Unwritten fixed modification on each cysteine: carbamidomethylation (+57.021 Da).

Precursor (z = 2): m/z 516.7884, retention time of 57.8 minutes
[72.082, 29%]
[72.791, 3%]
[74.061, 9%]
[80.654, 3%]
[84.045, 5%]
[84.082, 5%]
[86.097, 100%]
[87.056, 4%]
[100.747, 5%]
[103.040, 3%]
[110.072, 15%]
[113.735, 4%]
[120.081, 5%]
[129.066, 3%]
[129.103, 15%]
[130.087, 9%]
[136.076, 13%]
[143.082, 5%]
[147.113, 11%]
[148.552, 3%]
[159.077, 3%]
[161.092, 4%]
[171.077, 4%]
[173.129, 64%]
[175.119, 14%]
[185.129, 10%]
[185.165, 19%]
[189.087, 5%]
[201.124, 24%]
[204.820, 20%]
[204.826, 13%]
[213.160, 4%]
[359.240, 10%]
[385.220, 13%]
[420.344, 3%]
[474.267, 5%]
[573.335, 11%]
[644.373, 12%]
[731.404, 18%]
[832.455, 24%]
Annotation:
175.119,y1
359.240,y3
474.267,y4
573.335,y5
644.373,y6
731.404,y7
832.455,y8
201.124,b2
173.129,a2
159.077,internal SA
161.092,internal TS-CO
171.077,internal TS-H2O
185.129,internal AI
189.087,internal TS
72.082,Imm-V
74.061,Imm-T
86.097,Imm-L/I
Peptide candidates:
1) SLTSAVDAIR (confidence 0.99)
Chemical formula: C43H77N13O16 | Intensity explained: 65% | Bond coverage: 7 of 9

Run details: enzyme=trypsin. The peptides were measured on Q Exactive.